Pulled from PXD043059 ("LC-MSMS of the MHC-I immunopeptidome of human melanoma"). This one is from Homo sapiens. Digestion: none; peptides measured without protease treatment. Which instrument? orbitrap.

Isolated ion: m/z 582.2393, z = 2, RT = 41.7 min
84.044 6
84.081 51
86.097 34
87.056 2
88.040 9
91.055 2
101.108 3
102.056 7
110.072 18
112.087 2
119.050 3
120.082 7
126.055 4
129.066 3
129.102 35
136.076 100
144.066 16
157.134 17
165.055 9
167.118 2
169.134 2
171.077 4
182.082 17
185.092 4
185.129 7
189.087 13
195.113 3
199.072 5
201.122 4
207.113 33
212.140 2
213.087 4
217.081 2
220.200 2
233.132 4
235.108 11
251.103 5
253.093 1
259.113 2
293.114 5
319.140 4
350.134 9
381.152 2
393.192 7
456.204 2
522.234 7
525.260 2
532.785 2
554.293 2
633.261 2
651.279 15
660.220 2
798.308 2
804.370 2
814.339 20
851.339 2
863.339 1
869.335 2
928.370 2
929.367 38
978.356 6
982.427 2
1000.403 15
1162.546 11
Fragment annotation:
84.04	imm E-H2O
88.04	imm D
102.06	imm E
112.09	imm R-NH3
136.08	imm Y
189.09	int(ES-CO)
199.07	int(ES-H2O)
207.11	a(2)
217.08	int(ES)
235.11	b(2)
293.11	int(YE)
350.13	b(3)
393.19	y(3)
522.23	y(4)
633.26	y(5)-H2O
651.28	y(5)
814.34	y(6)
929.37	y(7)
1000.40	y(8)
Rank 1: YADYEESRM (confidence 0.99)
Elemental formula: C49H70N12O19S
Mass error: +3.4 ppm
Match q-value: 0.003
Stretches of unproven order: S7-M9